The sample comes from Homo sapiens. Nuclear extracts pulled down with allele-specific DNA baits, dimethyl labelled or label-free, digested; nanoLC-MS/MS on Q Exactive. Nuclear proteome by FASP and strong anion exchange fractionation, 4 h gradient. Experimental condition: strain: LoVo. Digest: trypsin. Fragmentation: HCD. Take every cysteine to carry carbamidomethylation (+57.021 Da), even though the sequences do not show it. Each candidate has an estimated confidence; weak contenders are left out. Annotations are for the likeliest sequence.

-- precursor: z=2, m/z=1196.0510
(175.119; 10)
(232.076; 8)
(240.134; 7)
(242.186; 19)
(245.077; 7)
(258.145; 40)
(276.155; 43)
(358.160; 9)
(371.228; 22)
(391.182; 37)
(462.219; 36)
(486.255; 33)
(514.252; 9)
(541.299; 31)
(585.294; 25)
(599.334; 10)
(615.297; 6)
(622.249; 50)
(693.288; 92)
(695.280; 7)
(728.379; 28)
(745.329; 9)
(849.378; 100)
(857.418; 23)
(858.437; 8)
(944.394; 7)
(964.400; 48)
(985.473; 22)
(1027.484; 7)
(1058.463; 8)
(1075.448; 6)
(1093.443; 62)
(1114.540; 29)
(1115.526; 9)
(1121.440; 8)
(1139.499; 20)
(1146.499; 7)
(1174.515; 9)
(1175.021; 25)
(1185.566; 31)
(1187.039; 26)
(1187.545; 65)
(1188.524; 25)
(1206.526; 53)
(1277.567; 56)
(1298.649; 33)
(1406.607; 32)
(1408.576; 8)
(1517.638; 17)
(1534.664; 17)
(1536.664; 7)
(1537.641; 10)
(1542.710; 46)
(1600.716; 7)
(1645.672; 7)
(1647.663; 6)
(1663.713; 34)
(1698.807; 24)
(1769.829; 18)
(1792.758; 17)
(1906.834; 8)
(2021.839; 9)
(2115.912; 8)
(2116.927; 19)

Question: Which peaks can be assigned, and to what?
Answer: 276.155 is y2 | 391.182 is y3 | 462.219 is y4 | 622.249 is y5 | 693.288 is y6 | 849.378 is y8 | 964.400 is y9 | 1093.443 is y10 | 1206.526 is y11 | 1277.567 is y12 | 1406.607 is y13 | 1534.664 is y14 | 1663.713 is y15 | 1792.758 is y16 | 1075.448 is y19++ | 1139.499 is y20++ | 242.186 is b2 | 371.228 is b3 | 486.255 is b4 | 599.334 is b5 | 728.379 is b6 | 857.418 is b7 | 985.473 is b8 | 1114.540 is b9 | 1185.566 is b10 | 1298.649 is b11 | 1542.710 is b13 | 1698.807 is b15 | 1769.829 is b16 | 2115.912 is b19 | 1058.463 is b19++ | 258.145 is y2-H2O | 1188.524 is y11-H2O | 1517.638 is y14-NH3 | 1645.672 is y15-H2O | 1187.039 is prec-H2O++ | 1187.545 is prec-NH3++ | 232.076 is int AC | 245.077 is int ED | 358.160 is int EDL | 2116.927 is b19 iso1

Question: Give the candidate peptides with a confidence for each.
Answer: IKEDLEEQEALEDGVACADEK
Conf.: almost certain, 99%

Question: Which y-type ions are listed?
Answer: y2, y3, y4, y5, y6, y8, y9, y10, y11, y12, y13, y14, y15, y16, y19 and y20.

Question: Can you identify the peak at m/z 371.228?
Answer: The m/z 371.228 peak is b3, meaning the first 3 residues (IKE), charge 1+.

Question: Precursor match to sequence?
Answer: We calculate m/z 1196.0470, so the error is +3.3 ppm.